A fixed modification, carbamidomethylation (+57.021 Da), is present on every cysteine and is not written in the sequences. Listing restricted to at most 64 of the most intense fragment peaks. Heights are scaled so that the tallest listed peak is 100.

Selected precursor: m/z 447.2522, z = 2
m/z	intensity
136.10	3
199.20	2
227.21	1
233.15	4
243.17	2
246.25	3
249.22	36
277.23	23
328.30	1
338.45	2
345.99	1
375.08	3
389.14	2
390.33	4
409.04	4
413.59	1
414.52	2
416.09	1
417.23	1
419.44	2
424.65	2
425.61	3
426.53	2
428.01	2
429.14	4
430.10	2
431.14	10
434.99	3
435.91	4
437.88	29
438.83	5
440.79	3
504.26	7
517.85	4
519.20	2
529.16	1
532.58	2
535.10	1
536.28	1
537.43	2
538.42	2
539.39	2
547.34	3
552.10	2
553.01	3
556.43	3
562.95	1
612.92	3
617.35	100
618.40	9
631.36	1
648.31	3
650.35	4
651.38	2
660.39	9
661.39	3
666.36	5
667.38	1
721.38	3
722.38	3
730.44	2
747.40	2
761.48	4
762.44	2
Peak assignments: 246.25: y2, 249.22: a2, 277.23: b2, 390.33: b3, 504.26: y4, 617.35: y5, 618.40: y5 isotope, 648.31: b5, 730.44: y6
Proposed peptide: YIIEEVK (highly likely, 95%)
Modifications: none; Elemental formula: C42H68N8O13; Matched intensity: 52%; Bond coverage: 4 of 6; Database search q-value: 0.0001; Order not shown by the fragments: V6-K7

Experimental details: Biological source: Magallana gigas. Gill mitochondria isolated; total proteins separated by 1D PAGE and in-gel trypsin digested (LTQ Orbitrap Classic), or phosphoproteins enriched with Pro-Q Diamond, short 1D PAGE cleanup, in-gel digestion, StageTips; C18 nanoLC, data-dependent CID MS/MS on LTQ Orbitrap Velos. Conditions of this sample: material: gill mitochondria; extract: phosphoprotein-enriched mitochondrial proteins. Proteins were subjected to digestion with trypsin. Fragment masses are of low resolution, good to about 0.5 m/z.